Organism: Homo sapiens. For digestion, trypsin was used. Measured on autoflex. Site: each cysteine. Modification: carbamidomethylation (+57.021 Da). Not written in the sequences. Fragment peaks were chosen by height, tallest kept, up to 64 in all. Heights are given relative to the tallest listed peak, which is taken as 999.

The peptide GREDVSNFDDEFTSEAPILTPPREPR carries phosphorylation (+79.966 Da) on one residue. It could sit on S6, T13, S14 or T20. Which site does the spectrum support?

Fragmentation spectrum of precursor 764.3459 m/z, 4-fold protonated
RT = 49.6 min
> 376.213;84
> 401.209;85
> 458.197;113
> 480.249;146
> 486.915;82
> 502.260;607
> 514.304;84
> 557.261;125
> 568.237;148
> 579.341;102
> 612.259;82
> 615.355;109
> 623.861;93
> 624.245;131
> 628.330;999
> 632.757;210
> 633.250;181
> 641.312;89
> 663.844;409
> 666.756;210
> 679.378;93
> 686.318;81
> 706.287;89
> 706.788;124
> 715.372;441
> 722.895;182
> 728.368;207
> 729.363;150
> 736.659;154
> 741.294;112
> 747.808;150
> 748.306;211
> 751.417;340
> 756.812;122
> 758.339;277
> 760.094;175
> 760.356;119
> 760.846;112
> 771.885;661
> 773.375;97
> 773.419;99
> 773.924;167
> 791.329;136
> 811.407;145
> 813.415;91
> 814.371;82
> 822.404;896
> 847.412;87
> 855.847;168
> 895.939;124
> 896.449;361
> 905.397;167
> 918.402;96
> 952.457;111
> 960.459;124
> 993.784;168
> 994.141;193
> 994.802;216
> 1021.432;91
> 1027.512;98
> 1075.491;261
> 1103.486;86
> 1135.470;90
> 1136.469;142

The observation of y10(2+) at 628.330, y11(2+) at 663.844 and y12(2+) at 728.368 is consistent with T20 and inconsistent with S14. y10(2+) at 628.330, y11(2+) at 663.844 and y13(2+) at 771.885 can be explained by T20 but not by T13. The fragment evidence, y10(2+) at 628.330, y13(2+) at 771.885 and y14(2+) at 822.404, agrees with T20 but not with S6. GREDVSNFDDEFTSEAPILT[+79.9663]PPREPR, with T20 as the site.

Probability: 99%
Fragment ions: 376.21 y6(2+), 401.21 y3, 458.20 b4, 557.26 b5, 568.24 b10(2+), 579.34 y10-H3PO4(2+), 624.25 b11-NH3(2+), 628.33 y10(2+), 632.76 b11(2+), 663.84 y11(2+), 679.38 y12-H3PO4(2+), 706.29 b12(2+), 706.79 b12(2+) iso1, 722.90 y13-H3PO4(2+), 728.37 y12(2+), 747.81 b13-H2O(2+), 748.31 b13-NH3(2+), 751.42 y6, 756.81 b13(2+), 758.34 b7, 760.09 precursor-NH3(4+), 771.89 y13(2+), 773.42 y14-H3PO4(2+), 773.92 y14-H3PO4(2+) iso1, 791.33 b14-H2O(2+), 813.42 y14-H2O(2+), 822.40 y14(2+), 855.85 b15-H2O(2+), 895.94 y15(2+), 905.40 b8, 960.46 y16(2+), 1027.51 y8-H2O, 1075.49 y18(2+), 1103.49 b20-H3PO4(2+), 1135.47 b10